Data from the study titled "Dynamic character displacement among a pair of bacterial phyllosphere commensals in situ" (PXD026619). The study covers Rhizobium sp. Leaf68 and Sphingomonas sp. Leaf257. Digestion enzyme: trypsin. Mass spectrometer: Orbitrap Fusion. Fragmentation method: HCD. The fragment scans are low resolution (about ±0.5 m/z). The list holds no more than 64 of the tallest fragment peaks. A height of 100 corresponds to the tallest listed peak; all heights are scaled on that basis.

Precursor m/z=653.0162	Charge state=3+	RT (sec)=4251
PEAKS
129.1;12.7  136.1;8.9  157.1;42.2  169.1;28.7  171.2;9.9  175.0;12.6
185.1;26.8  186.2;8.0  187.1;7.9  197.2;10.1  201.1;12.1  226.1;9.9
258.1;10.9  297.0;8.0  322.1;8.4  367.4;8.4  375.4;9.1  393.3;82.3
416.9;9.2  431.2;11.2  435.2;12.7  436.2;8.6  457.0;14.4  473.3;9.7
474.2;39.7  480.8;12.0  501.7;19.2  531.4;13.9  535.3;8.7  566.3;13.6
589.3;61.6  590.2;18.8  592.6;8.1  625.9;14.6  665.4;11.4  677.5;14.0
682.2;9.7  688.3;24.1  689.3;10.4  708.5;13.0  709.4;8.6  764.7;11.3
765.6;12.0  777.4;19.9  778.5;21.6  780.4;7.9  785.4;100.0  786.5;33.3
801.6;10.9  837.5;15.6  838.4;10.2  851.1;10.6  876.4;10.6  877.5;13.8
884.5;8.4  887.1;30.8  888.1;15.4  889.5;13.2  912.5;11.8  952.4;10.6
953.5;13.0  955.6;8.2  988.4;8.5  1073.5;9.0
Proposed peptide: ALGPAVQHDIAVPVDAMPR (99%)
Elemental formula: C86H141N25O25S | Monoisotopic mass: 1956.0251 Da | Explained intensity: 50% | Cleavages seen: 10 of 18 | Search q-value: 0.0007 | Measured neutral mass: 1956.027 Da | Residues the ladder does not order: A1-L2, G3-H8, A16-P18
Peaks accounted for: a2 or y1-18 (157.1), y1 (175.0), b2 (185.1), y7^2 (393.3), y4 (474.2), b10^2 (501.7), y5 (589.3), y5 isotope (590.2), y11^2 (592.6), y6 (688.3), y6 isotope (689.3), y7 (785.4), y7 isotope (786.5), y8 (884.5), y17^2 (887.1), b9 (889.5), y9 (955.6), b11 (1073.5)